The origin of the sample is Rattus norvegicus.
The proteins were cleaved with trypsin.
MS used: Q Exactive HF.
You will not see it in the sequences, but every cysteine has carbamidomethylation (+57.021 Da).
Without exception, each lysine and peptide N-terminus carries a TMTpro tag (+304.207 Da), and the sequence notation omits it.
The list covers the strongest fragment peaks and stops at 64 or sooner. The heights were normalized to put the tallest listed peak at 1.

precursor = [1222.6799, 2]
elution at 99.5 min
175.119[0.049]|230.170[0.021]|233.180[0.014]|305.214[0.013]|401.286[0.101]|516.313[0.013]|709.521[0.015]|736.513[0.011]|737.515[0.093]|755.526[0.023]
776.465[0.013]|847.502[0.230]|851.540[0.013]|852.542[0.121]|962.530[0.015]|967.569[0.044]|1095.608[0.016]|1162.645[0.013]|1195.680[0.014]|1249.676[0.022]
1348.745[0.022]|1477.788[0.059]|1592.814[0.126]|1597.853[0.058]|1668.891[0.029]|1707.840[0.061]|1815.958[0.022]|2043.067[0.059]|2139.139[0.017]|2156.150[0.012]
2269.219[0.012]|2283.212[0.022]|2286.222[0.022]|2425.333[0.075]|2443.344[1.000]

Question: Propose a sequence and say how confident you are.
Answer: KN(+0.98)DEVSSLDAFLDLIR (very strong)

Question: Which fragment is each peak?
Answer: 175.119 y1, 305.214 intact tag, 401.286 y3, 516.313 y4, 709.521 a1, 737.515 b1, 776.465 y6, 847.502 y7, 852.542 b2, 962.530 y8, 967.569 b3, 1162.645 y10, 1195.680 b5, 1249.676 y11, 1348.745 y12, 1477.788 y13, 1592.814 y14, 1597.853 b9, 1668.891 b10, 1707.840 y15, 1815.958 b11, 2139.139 b14-H2O

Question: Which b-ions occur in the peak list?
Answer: b1, b2, b3, b5, b9, b10 and b11.

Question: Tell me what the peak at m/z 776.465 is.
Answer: The identity of the m/z 776.465 peak is y6: the last 6 residues (FLDLIR), charge 1+.

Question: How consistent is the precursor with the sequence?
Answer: Theory gives m/z 1222.6801; the error is then -0.1 ppm.

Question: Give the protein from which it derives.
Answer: Excitatory amino acid transporter 2 (Slc1a2, P31596), residues 158 to 173 (not unique: other genes encoding it, 3).